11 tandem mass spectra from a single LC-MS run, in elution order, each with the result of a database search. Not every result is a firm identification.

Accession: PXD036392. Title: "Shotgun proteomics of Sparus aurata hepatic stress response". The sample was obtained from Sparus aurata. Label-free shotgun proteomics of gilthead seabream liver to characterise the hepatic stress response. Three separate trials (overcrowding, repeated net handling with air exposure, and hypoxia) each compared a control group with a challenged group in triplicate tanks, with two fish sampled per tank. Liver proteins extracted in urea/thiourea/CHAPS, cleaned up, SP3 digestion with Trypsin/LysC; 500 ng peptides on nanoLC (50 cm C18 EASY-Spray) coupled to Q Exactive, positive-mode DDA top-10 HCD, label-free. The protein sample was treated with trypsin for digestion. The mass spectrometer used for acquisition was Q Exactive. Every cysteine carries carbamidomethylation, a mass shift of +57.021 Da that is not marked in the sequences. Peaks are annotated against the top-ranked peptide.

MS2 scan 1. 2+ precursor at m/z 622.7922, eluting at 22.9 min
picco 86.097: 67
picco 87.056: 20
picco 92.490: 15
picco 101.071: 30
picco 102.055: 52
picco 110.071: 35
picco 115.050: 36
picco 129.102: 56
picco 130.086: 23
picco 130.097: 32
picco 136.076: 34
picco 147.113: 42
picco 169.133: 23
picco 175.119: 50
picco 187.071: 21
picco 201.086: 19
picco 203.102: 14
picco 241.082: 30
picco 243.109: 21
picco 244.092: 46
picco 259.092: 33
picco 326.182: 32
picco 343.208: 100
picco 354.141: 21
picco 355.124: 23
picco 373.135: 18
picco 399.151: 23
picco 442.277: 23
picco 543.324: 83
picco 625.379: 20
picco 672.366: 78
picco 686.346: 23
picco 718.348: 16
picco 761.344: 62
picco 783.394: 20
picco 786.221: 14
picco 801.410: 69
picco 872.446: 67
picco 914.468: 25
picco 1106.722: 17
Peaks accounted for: 343.208 -> y3, 543.324 -> y5, 672.366 -> y6, 801.410 -> y7, 872.446 -> y8, 102.055 -> immonium E, 175.119 -> y1, 244.092 -> b3, 115.050 -> b2, 259.092 -> internal-EE, 326.182 -> y3-NH3, 241.082 -> internal-EE-H2O, 355.124 -> b4-H2O, 442.277 -> y4, 187.071 -> internal-GE, 783.394 -> y7-H2O, 87.056 -> a2, 201.086 -> internal-EA, 373.135 -> b4
Top candidate: GGEEAEETVPAR (99%)
Modifications: none
Chemical formula: C50H81N15O22

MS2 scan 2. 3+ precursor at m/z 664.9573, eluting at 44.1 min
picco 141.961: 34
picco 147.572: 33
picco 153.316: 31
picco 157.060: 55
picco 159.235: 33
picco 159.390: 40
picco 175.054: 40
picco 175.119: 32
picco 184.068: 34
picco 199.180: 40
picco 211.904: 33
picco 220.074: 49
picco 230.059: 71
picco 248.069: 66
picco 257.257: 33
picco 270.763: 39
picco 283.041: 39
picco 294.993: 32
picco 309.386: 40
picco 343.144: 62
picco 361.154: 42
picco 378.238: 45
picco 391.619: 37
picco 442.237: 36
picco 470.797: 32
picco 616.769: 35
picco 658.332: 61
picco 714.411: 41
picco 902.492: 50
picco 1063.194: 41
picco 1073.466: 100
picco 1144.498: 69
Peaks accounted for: 1073.466 -> y9, 230.059 -> b2-H2O, 1144.498 -> y10, 248.069 -> b2, 343.144 -> b3-H2O, 658.332 -> y5, 220.074 -> a2, 361.154 -> b3
Top candidate: CSLTLNCAGNEDHCITK (90%)
Modifications: only the fixed ones
Chemical formula: C78H129N25O30S3

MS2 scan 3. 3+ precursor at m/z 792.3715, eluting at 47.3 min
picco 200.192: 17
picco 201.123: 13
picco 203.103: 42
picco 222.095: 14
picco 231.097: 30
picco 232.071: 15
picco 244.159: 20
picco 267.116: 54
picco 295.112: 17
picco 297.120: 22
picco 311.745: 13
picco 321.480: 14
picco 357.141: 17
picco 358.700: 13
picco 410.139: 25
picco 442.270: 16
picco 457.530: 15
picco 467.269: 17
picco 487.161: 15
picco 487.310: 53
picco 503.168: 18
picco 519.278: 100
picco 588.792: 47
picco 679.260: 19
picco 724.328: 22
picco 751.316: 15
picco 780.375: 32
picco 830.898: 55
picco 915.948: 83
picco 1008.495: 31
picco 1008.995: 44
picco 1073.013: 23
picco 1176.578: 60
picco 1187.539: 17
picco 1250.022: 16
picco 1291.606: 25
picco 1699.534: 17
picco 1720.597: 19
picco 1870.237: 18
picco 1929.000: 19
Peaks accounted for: 915.948 -> y17++, 830.898 -> y15++, 487.310 -> y4, 1008.995 -> y19++ iso1, 203.103 -> a2, 780.375 -> y14++, 1008.495 -> y19++, 231.097 -> b2, 1073.013 -> y20++, 244.159 -> y4++
Top candidate: TEEGQGLTINAQDETGEDGVRR (90%)
Modifications: none
Chemical formula: C94H155N31O41
Apparently also in the isolation window: MYDPSGDSTIPSTSK (2+), giving 295.112 -> b2, 410.139 -> b3, 519.278 -> y5, 1176.578 -> y12, 1291.606 -> y13

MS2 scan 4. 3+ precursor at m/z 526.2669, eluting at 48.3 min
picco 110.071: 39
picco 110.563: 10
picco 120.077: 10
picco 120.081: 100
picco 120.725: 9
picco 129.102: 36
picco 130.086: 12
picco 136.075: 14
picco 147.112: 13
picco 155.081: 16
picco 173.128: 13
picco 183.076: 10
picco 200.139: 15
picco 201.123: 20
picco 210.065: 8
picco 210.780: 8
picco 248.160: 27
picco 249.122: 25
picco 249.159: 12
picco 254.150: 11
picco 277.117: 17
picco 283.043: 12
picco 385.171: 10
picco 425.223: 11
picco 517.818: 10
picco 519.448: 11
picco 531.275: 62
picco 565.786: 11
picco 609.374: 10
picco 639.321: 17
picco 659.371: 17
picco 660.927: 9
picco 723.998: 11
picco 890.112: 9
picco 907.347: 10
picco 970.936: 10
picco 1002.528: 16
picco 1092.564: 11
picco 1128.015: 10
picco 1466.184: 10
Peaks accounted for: 120.081 -> immonium F, 531.275 -> y5, 129.102 -> y1-H2O, 248.160 -> y2, 639.321 -> y11++, 659.371 -> y6, 147.112 -> y1, 130.086 -> y1-NH3, 565.786 -> y10++, 385.171 -> internal-PGET, 183.076 -> b2-H2O
Top candidate: EAVFENLDKPGETK (90%)
Modifications: none
Chemical formula: C69H109N17O25

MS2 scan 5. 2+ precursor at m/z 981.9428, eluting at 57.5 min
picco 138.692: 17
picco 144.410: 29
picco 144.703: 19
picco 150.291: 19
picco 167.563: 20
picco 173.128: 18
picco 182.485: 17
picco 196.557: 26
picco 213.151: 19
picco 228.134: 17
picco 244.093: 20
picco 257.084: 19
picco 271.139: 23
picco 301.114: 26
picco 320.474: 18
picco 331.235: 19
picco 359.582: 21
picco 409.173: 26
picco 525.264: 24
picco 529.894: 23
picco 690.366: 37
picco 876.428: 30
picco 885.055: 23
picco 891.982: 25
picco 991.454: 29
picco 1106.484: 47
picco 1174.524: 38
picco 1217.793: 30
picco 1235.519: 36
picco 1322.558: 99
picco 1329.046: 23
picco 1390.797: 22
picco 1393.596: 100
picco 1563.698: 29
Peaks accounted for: 1393.596 -> y13, 1322.558 -> y12, 1106.484 -> y10, 690.366 -> y6, 1235.519 -> y11, 876.428 -> y8, 991.454 -> y9, 1563.698 -> y15, 301.114 -> internal-GNE, 271.139 -> b3, 244.093 -> internal-NE, 331.235 -> y3
Top candidate: VGNEGLASEDDADTEEALK (99%)
Modifications: none
Chemical formula: C79H127N21O37

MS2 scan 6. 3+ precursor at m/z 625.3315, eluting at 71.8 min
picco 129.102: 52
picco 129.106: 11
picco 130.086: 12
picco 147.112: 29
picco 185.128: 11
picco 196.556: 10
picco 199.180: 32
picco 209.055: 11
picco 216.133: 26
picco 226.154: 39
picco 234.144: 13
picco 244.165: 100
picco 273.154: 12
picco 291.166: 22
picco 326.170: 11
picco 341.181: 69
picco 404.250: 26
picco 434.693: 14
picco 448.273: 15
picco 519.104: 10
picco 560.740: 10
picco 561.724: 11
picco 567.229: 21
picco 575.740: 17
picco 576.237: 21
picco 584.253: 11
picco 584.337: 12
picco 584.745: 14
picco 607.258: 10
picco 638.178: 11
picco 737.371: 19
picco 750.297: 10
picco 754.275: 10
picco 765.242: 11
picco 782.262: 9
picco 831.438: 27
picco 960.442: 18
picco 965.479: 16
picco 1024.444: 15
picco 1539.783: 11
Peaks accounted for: 244.165 -> y2, 341.181 -> y3-H2O, 129.102 -> y1-H2O, 226.154 -> y2-H2O, 147.112 -> y1, 737.371 -> b6, 965.479 -> b8, 130.086 -> y1-NH3, 584.337 -> y5, 326.170 -> internal-VEP, 607.258 -> b5-NH3
Top candidate: NPFQHIVEPLDPKDPK (90%)
Modifications: none
Chemical formula: C86H132N22O25

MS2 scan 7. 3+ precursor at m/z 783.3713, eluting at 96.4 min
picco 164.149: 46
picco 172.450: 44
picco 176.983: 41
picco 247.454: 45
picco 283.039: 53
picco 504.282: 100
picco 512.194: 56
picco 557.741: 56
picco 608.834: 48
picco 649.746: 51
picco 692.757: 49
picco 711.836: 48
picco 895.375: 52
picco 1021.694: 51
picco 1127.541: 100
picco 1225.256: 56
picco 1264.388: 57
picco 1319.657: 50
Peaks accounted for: 504.282 -> y4, 1127.541 -> y9, 895.375 -> b8
Top candidate: GGRDSQMYVVQPDTFYPPYK (60%)

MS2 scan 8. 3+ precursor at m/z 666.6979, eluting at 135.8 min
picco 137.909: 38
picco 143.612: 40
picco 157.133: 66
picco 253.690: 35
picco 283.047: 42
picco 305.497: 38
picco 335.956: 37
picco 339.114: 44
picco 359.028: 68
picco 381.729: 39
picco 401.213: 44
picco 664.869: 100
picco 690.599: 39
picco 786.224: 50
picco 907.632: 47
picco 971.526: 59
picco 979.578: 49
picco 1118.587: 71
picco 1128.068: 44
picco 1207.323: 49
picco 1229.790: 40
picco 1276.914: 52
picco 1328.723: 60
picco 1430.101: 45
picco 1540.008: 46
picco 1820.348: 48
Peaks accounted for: 664.869 -> y12++, 1118.587 -> y10, 157.133 -> a2, 1328.723 -> y12, 971.526 -> y9, 401.213 -> y3
Top candidate: ALGELWPLFGGNLTKPER (60%)

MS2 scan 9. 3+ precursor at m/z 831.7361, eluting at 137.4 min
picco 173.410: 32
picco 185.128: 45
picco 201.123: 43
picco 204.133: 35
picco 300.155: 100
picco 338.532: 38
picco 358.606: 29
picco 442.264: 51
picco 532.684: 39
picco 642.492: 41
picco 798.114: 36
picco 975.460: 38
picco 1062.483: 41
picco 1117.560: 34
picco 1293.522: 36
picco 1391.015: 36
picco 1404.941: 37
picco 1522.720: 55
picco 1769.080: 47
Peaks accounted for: 300.155 -> b3, 1522.720 -> y13, 185.128 -> b2, 975.460 -> y17++, 204.133 -> y2, 1117.560 -> y10
Top candidate: LADLMEANLEEFVQAESRDQGK (90%)
Modifications: none
Chemical formula: C105H169N29O39S

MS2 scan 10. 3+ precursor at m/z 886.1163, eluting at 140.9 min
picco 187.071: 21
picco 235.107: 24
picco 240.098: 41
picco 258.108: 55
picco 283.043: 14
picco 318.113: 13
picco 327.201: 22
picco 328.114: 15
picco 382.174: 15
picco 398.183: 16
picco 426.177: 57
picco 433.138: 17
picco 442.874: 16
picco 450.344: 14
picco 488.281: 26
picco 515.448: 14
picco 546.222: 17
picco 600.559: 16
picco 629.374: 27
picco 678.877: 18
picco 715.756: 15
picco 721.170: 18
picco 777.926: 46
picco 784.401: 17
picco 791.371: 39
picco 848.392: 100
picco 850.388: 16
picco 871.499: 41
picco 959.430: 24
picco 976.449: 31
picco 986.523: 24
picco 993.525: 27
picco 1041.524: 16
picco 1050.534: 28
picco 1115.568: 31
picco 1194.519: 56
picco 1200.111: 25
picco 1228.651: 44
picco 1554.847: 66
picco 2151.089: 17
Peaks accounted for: 1554.847 -> y13, 426.177 -> b3-H2O, 258.108 -> b2, 777.926 -> y13++, 1228.651 -> y10, 871.499 -> y7, 240.098 -> b2-H2O, 1115.568 -> y9, 1050.534 -> y18++, 629.374 -> y5, 1200.111 -> y20++, 986.523 -> y8, 327.201 -> internal-PTK, 678.877 -> y11++, 433.138 -> internal-DGME, 1041.524 -> y18-H2O++, 318.113 -> internal-GME
Top candidate: EQWLDGMEIPTKLEDLEVVQQR (90%)
Modifications: none
Chemical formula: C116H186N30O39S

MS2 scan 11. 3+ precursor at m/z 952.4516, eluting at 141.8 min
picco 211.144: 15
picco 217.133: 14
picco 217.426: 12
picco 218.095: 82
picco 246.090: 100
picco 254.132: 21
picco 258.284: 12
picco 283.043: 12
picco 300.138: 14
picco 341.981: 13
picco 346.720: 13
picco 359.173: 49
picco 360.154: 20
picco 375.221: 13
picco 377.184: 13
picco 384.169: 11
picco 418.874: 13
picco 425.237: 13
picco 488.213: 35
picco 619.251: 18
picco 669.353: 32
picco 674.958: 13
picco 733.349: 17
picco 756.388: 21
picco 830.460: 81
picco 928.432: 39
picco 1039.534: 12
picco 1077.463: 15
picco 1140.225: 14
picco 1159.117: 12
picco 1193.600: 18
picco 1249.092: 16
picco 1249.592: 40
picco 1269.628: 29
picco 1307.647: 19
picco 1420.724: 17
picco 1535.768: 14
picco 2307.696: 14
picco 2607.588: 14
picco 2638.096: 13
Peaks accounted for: 246.090 -> b2, 218.095 -> a2, 830.460 -> y7, 359.173 -> b3, 1249.592 -> y21++ iso1, 488.213 -> internal-PFDQ, 360.154 -> internal-PFD, 1307.647 -> y11, 1193.600 -> y10, 619.251 -> internal-PFDQM, 1420.724 -> y12, 1249.092 -> y21++, 211.144 -> internal-IP, 1535.768 -> y13, 375.221 -> y3
Top candidate: NMIPFDQMTIEDLNDTFPETKLDK (90%)
Modifications: none
Chemical formula: C125H195N29O43S2